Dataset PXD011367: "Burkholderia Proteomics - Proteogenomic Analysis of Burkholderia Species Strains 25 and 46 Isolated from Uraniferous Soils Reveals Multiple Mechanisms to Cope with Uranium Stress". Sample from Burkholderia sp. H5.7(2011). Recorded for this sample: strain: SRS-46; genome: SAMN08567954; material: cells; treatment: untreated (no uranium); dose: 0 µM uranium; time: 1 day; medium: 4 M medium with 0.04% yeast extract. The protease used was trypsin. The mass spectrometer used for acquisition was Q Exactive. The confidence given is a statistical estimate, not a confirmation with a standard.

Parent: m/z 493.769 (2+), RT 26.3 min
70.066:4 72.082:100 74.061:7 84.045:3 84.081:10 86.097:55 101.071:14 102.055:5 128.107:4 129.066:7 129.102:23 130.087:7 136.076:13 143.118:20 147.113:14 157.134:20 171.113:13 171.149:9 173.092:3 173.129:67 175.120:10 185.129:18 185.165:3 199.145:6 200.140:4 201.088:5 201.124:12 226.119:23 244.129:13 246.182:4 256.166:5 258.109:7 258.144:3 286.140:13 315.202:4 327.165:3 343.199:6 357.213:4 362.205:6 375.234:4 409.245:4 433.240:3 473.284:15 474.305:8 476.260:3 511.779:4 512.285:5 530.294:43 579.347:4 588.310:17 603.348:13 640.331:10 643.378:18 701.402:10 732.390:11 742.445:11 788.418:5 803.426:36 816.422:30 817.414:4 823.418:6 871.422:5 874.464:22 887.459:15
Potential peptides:
#1 VADLDAQVR, probability 99%
Mods: none
Elemental formula: C41H71N13O15
Calculated monoisotopic mass: 985.5193 Da
Cleavages seen: 6 of 8
Precursor neutral mass: 985.523 Da
Annotation: {"72.082": "immonium V", "84.045": "immonium Q-NH3", "86.097": "immonium L/I", "101.071": "immonium Q", "143.118": "a2", "171.113": "b2", "175.120": "y1", "258.144": "a3", "286.140": "b3", "473.284": "y4", "588.310": "y5", "701.402": "y6", "816.422": "y7", "887.459": "y8"}
Apparently also in the isolation window: GSVVLPAGTGK, charge 2, m/z 493.29; its peaks: y1 147.113, b3 244.129, b4 343.199, y4 362.205, y5 433.240, y6 530.294, y7 643.378, y8 742.445